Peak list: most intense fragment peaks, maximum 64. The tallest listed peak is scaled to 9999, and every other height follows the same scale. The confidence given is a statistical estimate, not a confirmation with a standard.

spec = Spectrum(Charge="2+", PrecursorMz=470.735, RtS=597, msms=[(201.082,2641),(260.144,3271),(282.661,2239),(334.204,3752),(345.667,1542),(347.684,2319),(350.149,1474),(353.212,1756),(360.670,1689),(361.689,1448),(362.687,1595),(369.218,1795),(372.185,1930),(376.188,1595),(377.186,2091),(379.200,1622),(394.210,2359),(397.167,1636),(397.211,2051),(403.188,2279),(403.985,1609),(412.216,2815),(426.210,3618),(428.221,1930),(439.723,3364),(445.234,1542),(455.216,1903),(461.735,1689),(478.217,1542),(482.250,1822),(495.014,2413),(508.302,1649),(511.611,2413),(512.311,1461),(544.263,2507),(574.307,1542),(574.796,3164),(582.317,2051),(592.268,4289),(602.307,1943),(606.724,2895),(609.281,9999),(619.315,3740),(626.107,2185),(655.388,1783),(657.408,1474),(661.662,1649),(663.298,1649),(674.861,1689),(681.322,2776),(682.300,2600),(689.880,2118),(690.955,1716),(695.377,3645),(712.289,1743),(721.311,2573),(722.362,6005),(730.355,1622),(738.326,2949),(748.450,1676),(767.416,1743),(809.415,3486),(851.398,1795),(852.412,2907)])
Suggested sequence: MKHPDIEA - 99%
PTMs: none
Elemental formula: C40H65N11O13S
Explained intensity: 26%
Bonds covered: 6 of 7
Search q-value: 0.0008
Source protein: Cytochrome P450 2A5 (Cyp2a5, P20852)
Position in protein: 318-325
Species: Mus musculus
Neutral mass: 939.455 Da
Residues the ladder does not order: P4-D5
Ion assignments:
260.144 b2
350.149 internal HPD
361.689 b6++
426.210 b7++
455.216 internal PDIE
461.735 prec-H2O++
544.263 y5
609.281 b5
681.322 y6
722.362 b6
809.415 y7
851.398 b7

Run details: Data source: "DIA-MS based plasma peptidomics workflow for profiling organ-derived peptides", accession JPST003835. The analysed material came from Mus musculus. Sample conditions: material: liver; extract: endogenous peptide extract. Undigested sample; no protease applied. MS instrument: timsTOF HT.